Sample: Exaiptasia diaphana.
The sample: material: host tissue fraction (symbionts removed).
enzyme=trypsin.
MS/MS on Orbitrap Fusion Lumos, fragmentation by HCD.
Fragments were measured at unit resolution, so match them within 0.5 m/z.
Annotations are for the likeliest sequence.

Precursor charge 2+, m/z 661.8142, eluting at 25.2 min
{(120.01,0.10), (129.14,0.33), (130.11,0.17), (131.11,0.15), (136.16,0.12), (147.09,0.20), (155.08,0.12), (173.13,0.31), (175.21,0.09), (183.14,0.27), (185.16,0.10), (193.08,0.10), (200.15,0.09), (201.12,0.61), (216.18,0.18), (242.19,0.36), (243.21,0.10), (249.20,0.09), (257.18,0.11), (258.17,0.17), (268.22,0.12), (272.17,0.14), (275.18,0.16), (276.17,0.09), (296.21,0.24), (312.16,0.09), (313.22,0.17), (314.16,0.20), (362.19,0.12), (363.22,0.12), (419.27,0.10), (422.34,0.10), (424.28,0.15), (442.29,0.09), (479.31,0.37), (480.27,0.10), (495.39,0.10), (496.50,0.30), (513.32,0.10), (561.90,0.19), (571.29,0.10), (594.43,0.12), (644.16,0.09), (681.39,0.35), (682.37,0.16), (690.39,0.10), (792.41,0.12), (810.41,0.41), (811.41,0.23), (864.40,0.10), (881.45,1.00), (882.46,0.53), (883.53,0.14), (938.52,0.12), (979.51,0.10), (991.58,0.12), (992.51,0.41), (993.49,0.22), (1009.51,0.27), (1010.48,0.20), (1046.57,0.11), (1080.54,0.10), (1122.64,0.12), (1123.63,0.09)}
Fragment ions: 147.09: y1 | 275.18: y2 | 422.34: y3 | 479.31: y4 | 594.43: y5 | 681.39: y6 | 810.41: y7 | 881.45: y8 | 1009.51: y9 | 1122.64: y10 | 561.90: y10²⁺ | 201.12: b2 | 314.16: b3 | 442.29: b4 | 513.32: b5 | 129.14: y1-H2O | 257.18: y2-H2O | 258.17: y2-NH3 | 792.41: y7-H2O | 864.40: y8-NH3 | 992.51: y9-NH3 | 183.14: b2-H2O | 296.21: b3-H2O | 424.28: b4-H2O | 495.39: b5-H2O | 173.13: a2 | 120.01: F immonium | 480.27: y4 isotope | 682.37: y6 isotope | 811.41: y7 isotope | 882.46: y8 isotope | 993.49: y9-NH3 isotope | 1010.48: y9 isotope | 1123.63: y10 isotope
Sequence: EALQAESDGFQK 99%
Precursor mass error: -0.9 ppm
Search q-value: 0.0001
Protein: Uncharacterized protein (A0A913WWE5)
Protein positions: 2501-2512
Neutral mass: 1321.614 Da